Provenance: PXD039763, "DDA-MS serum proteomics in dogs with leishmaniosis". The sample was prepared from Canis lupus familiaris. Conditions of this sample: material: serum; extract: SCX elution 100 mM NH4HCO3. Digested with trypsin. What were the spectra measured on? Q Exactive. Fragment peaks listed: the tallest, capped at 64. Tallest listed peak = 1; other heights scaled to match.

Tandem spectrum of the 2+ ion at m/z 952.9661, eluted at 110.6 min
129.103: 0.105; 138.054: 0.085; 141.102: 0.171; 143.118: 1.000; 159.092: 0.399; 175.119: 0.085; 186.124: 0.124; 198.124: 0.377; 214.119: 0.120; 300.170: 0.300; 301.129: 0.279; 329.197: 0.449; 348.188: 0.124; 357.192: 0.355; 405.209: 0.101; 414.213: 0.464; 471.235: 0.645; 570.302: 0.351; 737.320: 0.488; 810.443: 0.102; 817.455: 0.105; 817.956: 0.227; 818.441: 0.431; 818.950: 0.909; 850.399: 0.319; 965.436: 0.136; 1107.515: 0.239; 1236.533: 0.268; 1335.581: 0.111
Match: (+57.02)-IWNVVEAADIGC(+57.02)TAGSGK
P(correct): 70%
Fragment ions: 348.188 = y_4, 737.320 = y_8, 850.399 = y_9, 965.436 = y_10, 1107.515 = y_12, 357.192 = b_2, 471.235 = b_3, 570.302 = b_4, 129.103 = y_1-H2O, 186.124 = y_2-H2O, 143.118 = a_1, 329.197 = a_2, 214.119 = int. NV, 301.129 = int. WN, 159.092 = imm W